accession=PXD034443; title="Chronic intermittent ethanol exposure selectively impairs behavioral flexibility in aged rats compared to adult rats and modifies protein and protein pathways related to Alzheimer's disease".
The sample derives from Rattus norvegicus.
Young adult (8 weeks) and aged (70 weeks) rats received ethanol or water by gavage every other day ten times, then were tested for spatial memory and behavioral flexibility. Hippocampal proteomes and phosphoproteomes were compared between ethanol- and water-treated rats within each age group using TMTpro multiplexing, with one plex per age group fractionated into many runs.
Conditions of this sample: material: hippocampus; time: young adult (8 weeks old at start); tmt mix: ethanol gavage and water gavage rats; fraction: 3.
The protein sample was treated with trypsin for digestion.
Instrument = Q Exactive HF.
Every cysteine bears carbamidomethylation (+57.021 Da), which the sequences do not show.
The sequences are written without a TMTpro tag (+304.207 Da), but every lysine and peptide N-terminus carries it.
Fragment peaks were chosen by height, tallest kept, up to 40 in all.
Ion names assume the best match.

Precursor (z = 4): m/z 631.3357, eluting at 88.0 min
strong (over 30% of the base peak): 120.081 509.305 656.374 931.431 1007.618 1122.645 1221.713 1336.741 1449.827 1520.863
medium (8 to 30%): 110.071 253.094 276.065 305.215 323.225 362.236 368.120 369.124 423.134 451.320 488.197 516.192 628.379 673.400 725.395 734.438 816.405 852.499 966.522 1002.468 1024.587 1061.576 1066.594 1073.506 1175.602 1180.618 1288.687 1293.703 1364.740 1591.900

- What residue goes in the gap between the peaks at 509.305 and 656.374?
  Observed difference: 147.069. Matching residue: phenylalanine (F). Residue mass: 147.068.

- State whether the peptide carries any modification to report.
  None.

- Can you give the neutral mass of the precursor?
  The m/z less the proton mass (1.00728), all multiplied by 4, is 2521.314 Da.

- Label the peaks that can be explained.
  451.32 y1 | 1007.62 y6 | 1122.65 y7 | 1221.71 y8 | 1336.74 y9 | 1449.83 y10 | 1520.86 y11 | 1591.90 y12 | 362.24 b1 | 509.31 b2 | 656.37 b3 | 816.41 b4 | 931.43 b5 | 1002.47 b6 | 1073.51 b7 | 628.38 a3 | 276.07 int. CD | 423.13 int. FCD | 120.08 Imm-F | 305.22 cleaved tag

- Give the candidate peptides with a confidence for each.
  GFFCDAALDVDGETLRK (very high, 99%)

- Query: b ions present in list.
  b1, b2, b3, b4, b5, b6 and b7.

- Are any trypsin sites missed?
  Cleavage did not occur after R16; the total is 1.

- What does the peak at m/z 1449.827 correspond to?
  Ion: y10. m/z: 1449.827. Corresponds to the last 10 residues (LDVDGETLRK), charge 1+.

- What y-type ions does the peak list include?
  y1, y6, y7, y8, y9, y10, y11 and y12.